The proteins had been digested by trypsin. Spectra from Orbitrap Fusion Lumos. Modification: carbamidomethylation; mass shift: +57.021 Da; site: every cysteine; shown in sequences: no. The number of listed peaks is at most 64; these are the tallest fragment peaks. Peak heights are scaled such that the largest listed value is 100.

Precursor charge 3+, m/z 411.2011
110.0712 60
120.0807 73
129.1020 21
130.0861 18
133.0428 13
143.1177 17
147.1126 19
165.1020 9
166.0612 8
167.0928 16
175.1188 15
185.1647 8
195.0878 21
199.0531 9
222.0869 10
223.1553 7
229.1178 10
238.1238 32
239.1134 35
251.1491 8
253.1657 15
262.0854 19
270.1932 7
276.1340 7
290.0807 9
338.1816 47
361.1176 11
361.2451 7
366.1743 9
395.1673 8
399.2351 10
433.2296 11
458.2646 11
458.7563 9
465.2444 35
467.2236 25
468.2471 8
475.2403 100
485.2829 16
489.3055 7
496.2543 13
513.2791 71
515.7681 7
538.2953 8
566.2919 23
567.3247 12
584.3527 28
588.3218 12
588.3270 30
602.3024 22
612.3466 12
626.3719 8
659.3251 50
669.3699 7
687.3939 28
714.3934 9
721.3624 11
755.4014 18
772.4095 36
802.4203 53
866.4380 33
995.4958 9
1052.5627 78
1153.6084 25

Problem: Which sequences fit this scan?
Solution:
* CEAVIGHFNGK [99%]

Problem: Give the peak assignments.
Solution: {"110.0712": "Imm-H", "120.0807": "Imm-F", "129.1020": "y1-H2O", "130.0861": "y1-NH3", "133.0428": "a1", "147.1126": "y1", "262.0854": "a2", "290.0807": "b2", "361.1176": "b3", "465.2444": "y4", "602.3024": "y5", "659.3251": "y6", "772.4095": "y7"}

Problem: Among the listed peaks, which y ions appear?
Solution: y1, y4, y5, y6 and y7.

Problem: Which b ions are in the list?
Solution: b2 and b3.

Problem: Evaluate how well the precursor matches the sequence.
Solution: Error in ppm: -0.1 (calculated m/z 411.2011).